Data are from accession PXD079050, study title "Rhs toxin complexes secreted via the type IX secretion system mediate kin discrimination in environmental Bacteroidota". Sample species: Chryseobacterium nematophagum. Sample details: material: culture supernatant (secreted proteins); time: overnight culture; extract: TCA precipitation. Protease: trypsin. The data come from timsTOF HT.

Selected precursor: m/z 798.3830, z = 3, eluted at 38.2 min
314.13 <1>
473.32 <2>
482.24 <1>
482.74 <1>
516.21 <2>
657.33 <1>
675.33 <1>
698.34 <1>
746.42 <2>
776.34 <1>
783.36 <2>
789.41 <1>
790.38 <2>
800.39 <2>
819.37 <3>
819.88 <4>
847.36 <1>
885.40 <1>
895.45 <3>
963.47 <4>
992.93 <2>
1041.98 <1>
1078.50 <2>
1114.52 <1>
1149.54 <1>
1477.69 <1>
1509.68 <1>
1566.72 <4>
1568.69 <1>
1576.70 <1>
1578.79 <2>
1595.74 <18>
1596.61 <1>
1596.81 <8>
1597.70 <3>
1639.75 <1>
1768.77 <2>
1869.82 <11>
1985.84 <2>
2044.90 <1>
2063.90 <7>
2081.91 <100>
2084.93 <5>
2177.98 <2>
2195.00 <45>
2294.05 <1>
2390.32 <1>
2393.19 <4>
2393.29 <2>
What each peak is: y20 2081.91, y21 2195.00, y18 1869.82, y20-18 2063.90, y9 963.47, y15 1566.72, y16^2+i 819.88, y16^2 819.37, y17 1768.77, y19^2 992.93, y10 1078.50, y4 473.32, y21-17 2177.98, internal PDTMA 516.21, y7 746.42, y11 1149.54, y9^2 482.24, y13^2 675.33, y14 1509.68, internal PDT 314.13, y22 2294.05
Possible peptides: {"VVLPDTMAGC(+57.02)SLADGC(+57.02)SGEGLRK": "99%"}
Modified residues: carbamidomethylation on C10 and carbamidomethylation on C16
Calculated monoisotopic mass: 2392.1185 Da
Mass error: +3.6 ppm
Bond coverage: 15 of 22
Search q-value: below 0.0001
Protein: Quinolinate synthase (nadA, A0A3M7L5C0)
Location: 103-125
Taxon: Chryseobacterium nematophagum
Residues whose order the peaks leave open: S11-L12, G15-C16, S17-E19, G20-K23